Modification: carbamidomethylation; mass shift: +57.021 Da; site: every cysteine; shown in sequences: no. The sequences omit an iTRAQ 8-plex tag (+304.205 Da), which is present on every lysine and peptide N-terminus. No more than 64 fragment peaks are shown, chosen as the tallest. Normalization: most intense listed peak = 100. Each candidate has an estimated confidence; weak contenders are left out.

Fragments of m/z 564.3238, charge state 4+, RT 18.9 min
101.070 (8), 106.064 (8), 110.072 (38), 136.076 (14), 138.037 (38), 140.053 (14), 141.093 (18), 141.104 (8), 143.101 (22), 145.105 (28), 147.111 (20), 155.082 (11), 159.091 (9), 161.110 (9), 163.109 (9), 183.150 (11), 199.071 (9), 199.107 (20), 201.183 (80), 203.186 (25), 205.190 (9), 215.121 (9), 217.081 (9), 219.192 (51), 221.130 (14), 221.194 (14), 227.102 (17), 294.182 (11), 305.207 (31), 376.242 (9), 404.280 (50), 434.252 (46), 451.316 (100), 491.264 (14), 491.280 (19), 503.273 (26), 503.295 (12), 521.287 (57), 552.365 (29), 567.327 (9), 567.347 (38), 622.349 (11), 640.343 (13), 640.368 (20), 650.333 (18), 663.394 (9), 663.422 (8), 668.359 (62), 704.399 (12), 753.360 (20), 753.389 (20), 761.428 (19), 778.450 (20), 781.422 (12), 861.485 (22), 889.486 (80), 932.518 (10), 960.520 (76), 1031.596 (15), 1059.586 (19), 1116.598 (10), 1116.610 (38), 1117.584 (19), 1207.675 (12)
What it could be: {"VYHGQAVGPITFQTK": 0.99}
Formula: C90[13C]14H164N26[15N]2O27; Precursor error: -3.1 ppm; Explained intensity: 42%; Bonds covered: 10 of 14; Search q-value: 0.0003; Measured neutral mass: 2253.266 Da
Matched peaks:
  101.070 immonium Q
  110.072 immonium H
  136.076 immonium Y
  404.280 b1
  451.316 y1
  521.287 b7-H2O++
  552.365 y2
  567.347 b2
  663.394 y3-NH3
  704.399 b3
  761.428 b4
  861.485 a5
  889.486 b5
  932.518 a6
  960.520 b6
  1031.596 a7
  1059.586 b7
  1116.610 b8

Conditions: The biological source of the sample is Arachis hypogaea. Sample details: run type: fraction series; material: shell; extract: high-pH reversed-phase peptide fraction; itraq channels: mixed treatment conditions. The protease here was trypsin. Instrument used: TripleTOF 5600.